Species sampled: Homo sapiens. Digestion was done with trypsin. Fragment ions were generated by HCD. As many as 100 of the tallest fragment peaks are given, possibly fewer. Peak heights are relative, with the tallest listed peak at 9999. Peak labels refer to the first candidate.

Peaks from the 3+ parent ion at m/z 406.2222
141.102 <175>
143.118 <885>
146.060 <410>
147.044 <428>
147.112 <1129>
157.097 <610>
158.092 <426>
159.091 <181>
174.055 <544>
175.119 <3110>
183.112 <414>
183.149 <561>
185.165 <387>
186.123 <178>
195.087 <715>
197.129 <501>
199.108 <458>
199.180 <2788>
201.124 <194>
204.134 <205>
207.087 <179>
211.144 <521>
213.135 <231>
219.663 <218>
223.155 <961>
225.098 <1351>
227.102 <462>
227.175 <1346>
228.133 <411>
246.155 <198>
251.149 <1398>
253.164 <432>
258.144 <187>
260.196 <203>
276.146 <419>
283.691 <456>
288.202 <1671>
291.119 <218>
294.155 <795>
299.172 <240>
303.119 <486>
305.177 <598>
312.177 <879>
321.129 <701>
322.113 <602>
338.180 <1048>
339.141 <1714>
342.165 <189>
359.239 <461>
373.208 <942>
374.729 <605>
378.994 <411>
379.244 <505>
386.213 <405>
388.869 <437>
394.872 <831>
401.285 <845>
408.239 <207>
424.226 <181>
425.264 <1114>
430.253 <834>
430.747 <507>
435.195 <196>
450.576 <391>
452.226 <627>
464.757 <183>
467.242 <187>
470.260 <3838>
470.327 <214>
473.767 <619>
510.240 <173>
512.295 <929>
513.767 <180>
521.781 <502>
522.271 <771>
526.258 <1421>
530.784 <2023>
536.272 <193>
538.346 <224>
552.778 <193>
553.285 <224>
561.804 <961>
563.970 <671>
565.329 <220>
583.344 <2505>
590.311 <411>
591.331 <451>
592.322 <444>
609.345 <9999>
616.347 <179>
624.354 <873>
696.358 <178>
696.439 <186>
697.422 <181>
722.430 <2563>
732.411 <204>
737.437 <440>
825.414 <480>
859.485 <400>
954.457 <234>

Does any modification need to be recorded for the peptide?
Yes, the peptide bears carbamylation on the N-terminus.

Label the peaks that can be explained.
{"b1": 157.097, "y1-NH3": 158.092, "y1": 175.119, "y3²⁺": 213.135, "y2": 288.202, "y5²⁺": 305.177, "int NSH-H2O": 321.129, "int SHL": 338.180, "int NSH": 339.141, "y3-NH3": 408.239, "y3": 425.264, "y7²⁺": 430.253, "int NSHL": 452.226, "y8-H2O²⁺": 464.757, "y8²⁺": 473.767, "y4": 512.295, "b9²⁺": 521.781, "y9-NH3²⁺": 522.271, "y9²⁺": 530.784, "b5-H2O": 590.311, "y5-H2O": 591.331, "y5-NH3": 592.322, "y5": 609.345, "y6": 722.430, "y7": 859.485}

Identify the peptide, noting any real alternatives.
[Carbamyl]-INSHLPSHIR (confident)

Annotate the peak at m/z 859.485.
m/z 859.485 is y7: the last 7 residues (HLPSHIR), charge 1+.

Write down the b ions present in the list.
b1 and b9.